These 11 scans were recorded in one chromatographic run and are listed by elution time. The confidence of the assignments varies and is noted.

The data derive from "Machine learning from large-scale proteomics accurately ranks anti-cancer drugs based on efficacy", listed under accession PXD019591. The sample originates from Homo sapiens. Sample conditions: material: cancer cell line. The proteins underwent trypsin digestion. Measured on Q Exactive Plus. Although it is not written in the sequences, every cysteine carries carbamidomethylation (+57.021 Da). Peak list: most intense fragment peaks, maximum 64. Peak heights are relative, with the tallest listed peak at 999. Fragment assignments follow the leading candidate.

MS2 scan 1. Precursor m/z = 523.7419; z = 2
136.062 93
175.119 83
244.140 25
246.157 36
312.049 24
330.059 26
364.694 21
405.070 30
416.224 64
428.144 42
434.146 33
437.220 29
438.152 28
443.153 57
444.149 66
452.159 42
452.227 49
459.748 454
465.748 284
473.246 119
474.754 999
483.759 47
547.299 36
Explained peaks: no assignments
Peptide call: no confident match

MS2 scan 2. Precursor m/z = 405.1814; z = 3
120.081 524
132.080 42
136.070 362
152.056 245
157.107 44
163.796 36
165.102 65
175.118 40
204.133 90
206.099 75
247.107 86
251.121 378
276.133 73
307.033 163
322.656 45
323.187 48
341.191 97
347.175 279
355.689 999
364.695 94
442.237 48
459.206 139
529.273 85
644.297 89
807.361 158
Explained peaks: no assignments
Peptide call: no reliable match

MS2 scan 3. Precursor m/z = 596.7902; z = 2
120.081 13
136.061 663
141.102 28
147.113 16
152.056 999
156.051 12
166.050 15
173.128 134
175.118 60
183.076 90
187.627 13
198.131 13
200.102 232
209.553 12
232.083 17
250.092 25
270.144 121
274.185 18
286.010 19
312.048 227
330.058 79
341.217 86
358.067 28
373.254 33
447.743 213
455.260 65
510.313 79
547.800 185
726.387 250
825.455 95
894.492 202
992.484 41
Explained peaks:
mz,ion
175.12,y1 +R
274.19,y2 +V
373.25,y3 +V
510.31,y4 +H
726.39,y6 +SE
825.46,y7 +V
447.74,y8-H3PO4++
270.14,b3-H3PO4
173.13,a2
547.80,prec-H3PO4++
Peptide call: SIS(ph)VSEHVVR - good, 90%; else S(ph)ISVSEHVVR - speculative, 5%
The doubt is over which residue is modified.

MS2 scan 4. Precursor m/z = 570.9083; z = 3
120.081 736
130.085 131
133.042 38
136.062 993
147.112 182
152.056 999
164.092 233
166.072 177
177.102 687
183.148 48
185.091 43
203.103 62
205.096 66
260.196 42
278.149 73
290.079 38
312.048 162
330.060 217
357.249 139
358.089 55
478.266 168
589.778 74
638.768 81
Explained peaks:
mz,ion
147.11,y1 +K
260.20,y2 +L
357.25,y3 +P
638.77,y10++
205.10,b2 +GF
130.09,y1-NH3
589.78,y10-H3PO4++
177.10,a2
278.15,a3
290.08,EC internal
120.08,Imm-F
133.04,Imm-C(cam)
Peptide call: GFTECEM(ox)TKSS(ph)PLK - tentative, 55%; else GFTECEM(ox)TKS(ph)SPLK - speculative, 20%; else GFTECEM(ox)T(ph)KSSPLK - speculative, 10%
The doubt is over which residue is modified.

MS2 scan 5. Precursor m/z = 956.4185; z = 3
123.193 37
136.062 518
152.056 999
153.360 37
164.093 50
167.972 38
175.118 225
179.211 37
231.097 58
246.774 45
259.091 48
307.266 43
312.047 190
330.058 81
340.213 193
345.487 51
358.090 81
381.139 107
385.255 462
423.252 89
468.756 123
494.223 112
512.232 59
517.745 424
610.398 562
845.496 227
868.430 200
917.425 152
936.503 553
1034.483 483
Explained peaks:
mz,ion
175.12,y1 +R
385.26,y3 +PI
610.40,y5 +PK
1034.48,y8 +PCS(ph)
517.75,y8++
917.43,y16++
259.09,b2 +EE
340.21,y6-H3PO4++
936.50,y8-H3PO4
468.76,y8-H3PO4++
868.43,y16-H3PO4++
512.23,b5-H3PO4
231.10,a2
Peptide call: EEAS(ph)LLSHSPGTSNQSQPCS(ph)PKPIR - tentative, 45%; else EEASLLSHS(ph)PGTSNQSQPCS(ph)PKPIR - speculative, 25%; else EEASLLS(ph)HSPGTSNQSQPCS(ph)PKPIR - speculative, 20%
The doubt is over which residue is modified.

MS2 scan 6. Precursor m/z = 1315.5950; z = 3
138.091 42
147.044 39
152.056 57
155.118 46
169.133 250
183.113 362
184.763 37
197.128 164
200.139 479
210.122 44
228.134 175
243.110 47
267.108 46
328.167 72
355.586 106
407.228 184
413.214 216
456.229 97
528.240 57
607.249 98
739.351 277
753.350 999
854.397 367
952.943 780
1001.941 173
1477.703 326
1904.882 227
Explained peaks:
mz,ion
413.21,y3 +HEK
528.24,y4 +D
753.35,y6 +PQ
854.40,y7 +T
1477.70,y13
739.35,y13++
1001.94,y18++
228.13,b2 +QV
1904.88,y18-H3PO4
952.94,y18-H3PO4++
210.12,b2-H2O
407.23,b4-NH3
200.14,a2
169.13,VP-CO internal
197.13,VP internal
243.11,QN internal
267.11,HE internal
328.17,PVM internal
456.23,PVMQ internal
607.25,PQDHE internal
Peptide call: QVPVMQGTGMQGASIQGGSQPGGFS(ph)PGQNQVTPQDHEK - tentative, 60%

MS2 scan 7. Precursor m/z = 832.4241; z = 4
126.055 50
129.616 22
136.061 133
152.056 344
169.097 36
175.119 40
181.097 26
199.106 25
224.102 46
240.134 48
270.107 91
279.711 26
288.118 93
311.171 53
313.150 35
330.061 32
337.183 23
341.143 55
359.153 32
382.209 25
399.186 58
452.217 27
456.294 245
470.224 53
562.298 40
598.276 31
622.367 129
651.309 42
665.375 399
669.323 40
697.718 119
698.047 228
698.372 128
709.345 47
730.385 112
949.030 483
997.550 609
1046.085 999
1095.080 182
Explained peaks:
mz,ion
175.12,y1 +R
456.29,y4 +PAI
698.05,y19+++
1095.08,y20++ +P
730.39,y20+++
288.12,b3 +ESA
359.15,b4 +A
598.28,b7 +PAA
669.32,b8 +A
622.37,y6-H3PO4
949.03,y18-H3PO4++
997.55,y19-H3PO4++
1046.09,y20-H3PO4++
270.11,b3-H2O
341.14,b4-H2O
651.31,b8-H2O
169.10,AP internal
181.10,PT-H2O internal
199.11,PT internal
240.13,AAP internal
311.17,AAPA internal
399.19,PTAE internal
452.22,PEPQ internal
470.22,PTAEA internal
Peptide call: ESAAPAAAPTAEAPPPSVVTRPEPQALPS(ph)PAIR - good, 90%

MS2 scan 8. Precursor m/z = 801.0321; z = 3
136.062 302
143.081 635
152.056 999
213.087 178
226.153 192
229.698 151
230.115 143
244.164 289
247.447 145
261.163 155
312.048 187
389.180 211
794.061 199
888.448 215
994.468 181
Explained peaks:
mz,ion
244.16,y2 +PK
994.47,y18++
143.08,b2 +AA
230.12,b3 +S
226.15,y2-H2O
Peptide call: AASSPDGFFWTQGSPKPGTAS(ph)PK - speculative, 30%; else AASSPDGFFWTQGS(ph)PKPGTASPK - speculative, 15%
The doubt is over which residue is modified.

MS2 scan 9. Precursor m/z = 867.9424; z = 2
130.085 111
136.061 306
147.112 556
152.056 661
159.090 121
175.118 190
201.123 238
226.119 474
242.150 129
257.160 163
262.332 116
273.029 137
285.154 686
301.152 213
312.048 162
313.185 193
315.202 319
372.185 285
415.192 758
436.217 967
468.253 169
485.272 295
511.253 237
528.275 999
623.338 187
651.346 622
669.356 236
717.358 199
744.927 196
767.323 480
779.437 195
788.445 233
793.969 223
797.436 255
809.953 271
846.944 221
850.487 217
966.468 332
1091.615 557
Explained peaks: no assignments
Peptide call: unknown

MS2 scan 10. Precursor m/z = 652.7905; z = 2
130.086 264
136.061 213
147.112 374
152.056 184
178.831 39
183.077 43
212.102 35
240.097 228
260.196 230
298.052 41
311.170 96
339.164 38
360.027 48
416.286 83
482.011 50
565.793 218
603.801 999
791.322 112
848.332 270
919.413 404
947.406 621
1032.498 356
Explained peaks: no assignments
Peptide call: unknown

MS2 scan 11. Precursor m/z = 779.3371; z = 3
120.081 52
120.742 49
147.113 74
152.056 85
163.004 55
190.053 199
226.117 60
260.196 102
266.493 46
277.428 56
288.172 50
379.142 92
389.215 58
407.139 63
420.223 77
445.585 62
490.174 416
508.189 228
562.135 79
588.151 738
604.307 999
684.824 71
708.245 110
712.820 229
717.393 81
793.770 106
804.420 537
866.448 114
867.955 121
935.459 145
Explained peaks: no assignments
Peptide call: unassigned